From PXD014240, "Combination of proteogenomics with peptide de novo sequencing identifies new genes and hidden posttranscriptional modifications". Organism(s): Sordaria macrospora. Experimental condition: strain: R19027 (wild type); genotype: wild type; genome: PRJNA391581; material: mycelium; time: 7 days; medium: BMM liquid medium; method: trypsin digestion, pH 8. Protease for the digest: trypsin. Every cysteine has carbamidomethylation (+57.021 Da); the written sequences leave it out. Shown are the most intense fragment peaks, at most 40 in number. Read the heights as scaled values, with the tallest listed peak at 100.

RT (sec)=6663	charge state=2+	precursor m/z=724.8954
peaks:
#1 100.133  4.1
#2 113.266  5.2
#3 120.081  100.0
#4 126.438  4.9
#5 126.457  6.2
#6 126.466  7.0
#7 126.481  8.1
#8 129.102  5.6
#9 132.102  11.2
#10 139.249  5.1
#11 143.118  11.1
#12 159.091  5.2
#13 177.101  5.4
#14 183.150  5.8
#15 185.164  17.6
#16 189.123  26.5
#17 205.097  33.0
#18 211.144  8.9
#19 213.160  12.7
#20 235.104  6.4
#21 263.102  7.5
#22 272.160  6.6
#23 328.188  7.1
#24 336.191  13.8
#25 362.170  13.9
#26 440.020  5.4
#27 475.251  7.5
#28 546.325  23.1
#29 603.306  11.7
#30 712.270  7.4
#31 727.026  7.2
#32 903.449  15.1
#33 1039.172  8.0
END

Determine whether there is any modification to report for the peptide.
None to report.

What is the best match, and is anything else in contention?
LVDFVQNSPLFGL
Estimated probability: 0.99

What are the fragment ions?
y1 at 132.102, y2 at 189.123, y3 at 336.191, y5 at 546.325, b2 at 213.160, b3 at 328.188, b4 at 475.251, b8 at 903.449, a2 at 185.164, int FG-CO at 177.101, int PL-CO at 183.150, int FG at 205.097, int PL at 211.144, int DF at 263.102, int VDF at 362.170, immonium F at 120.081